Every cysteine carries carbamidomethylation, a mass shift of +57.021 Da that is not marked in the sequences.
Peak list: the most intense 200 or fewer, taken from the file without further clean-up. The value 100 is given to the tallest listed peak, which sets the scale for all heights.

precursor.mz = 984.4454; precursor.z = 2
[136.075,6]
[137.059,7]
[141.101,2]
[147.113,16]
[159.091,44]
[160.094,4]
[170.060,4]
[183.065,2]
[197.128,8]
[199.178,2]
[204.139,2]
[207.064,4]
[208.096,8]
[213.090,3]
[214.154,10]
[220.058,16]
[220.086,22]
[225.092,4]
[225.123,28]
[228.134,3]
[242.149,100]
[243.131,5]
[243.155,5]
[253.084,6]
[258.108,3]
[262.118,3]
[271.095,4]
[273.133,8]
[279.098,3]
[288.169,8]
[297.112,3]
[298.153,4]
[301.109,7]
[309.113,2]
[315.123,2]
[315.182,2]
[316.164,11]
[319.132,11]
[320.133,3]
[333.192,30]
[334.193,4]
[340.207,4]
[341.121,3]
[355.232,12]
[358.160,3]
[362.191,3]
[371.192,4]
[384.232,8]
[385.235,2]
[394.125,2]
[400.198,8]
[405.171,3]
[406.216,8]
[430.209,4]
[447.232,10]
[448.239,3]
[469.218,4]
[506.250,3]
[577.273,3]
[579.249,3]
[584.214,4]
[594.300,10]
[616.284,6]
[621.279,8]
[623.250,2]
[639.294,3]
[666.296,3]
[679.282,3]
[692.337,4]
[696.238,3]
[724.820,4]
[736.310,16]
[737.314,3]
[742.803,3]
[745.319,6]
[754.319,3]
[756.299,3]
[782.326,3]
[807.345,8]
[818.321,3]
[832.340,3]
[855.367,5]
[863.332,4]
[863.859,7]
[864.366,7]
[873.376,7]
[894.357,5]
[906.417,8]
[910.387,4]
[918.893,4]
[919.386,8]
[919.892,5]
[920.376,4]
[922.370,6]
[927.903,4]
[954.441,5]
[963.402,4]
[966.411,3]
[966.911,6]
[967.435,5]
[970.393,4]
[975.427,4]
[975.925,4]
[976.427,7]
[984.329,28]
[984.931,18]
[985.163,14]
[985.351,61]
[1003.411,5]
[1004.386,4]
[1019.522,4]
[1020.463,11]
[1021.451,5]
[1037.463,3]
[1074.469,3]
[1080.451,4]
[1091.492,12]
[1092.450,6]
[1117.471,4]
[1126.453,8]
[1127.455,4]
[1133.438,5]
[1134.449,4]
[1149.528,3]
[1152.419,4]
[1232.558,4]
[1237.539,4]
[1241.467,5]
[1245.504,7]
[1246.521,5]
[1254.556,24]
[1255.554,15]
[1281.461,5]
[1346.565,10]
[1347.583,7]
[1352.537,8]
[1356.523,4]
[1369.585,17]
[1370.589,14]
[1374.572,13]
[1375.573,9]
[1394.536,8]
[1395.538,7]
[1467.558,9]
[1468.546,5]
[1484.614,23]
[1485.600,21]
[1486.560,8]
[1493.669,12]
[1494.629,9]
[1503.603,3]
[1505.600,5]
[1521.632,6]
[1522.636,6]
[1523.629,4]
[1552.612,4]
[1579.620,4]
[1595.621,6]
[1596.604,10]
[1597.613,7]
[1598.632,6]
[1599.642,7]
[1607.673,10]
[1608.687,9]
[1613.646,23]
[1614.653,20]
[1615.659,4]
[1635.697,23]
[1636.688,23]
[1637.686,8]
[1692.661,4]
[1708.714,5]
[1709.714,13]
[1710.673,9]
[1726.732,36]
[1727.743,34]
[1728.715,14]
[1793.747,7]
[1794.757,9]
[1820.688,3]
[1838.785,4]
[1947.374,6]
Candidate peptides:
1) LQLEDDYAFQEFNWK, carrying a sodium ion in place of a proton (+21.982 Da) at an undetermined site | high
Neutral mass: 1966.876 Da
Matched peaks: 136.075 = Imm-Y, 147.113 = y1, 159.091 = Imm-W, 160.094 = Imm-W 13C, 214.154 = a2, 225.123 = b2-NH3, 242.149 = b2, 243.155 = b2 13C, 262.118 = internal FN, 279.098 = internal DY, 315.182 = y2-H2O, 316.164 = y2-NH3, 333.192 = y2, 334.193 = y2 13C, 355.232 = b3, 358.160 = internal LED, 371.192 = internal QLE, 394.125 = internal DDY, 430.209 = y3-NH3, 447.232 = y3, 448.239 = y3 13C, 577.273 = y4-NH3, 594.300 = y4, 742.803 = y11++, 745.319 = y5, 807.345 = y12++, 855.367 = y6-H2O, 863.859 = y13++, 864.366 = y13++ 13C, 873.376 = y6, 918.893 = y14-H2O++, 919.386 = y14-NH3++, 919.892 = y14-NH3++ 13C, 927.903 = y14++, 975.427 = precursor-H2O++, 975.925 = precursor-H2O++ 13C, 976.427 = precursor-H2O++ 13C2, 1003.411 = y7-NH3, 1020.463 = y7, 1074.469 = y8-NH3, 1091.492 = y8, 1237.539 = y9-NH3, 1254.556 = y9, 1255.554 = y9 13C, 1352.537 = y10-NH3, 1369.585 = y10, 1370.589 = y10 13C, 1374.572 = b11, 1375.573 = b11 13C, 1467.558 = y11-NH3, 1484.614 = y11, 1521.632 = b12, 1522.636 = b12 13C, 1523.629 = b12 13C2, 1595.621 = y12-H2O, 1596.604 = y12-NH3, 1597.613 = y12-NH3 13C, 1613.646 = y12, 1614.653 = y12 13C, 1615.659 = y12 13C2, 1635.697 = b13, 1636.688 = b13 13C, 1637.686 = b13 13C2, 1708.714 = y13-H2O, 1709.714 = y13-NH3, 1726.732 = y13, 1727.743 = y13 13C

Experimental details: The digestion used trypsin. Fragment spectra were generated by HCD and measured on Q Exactive HF.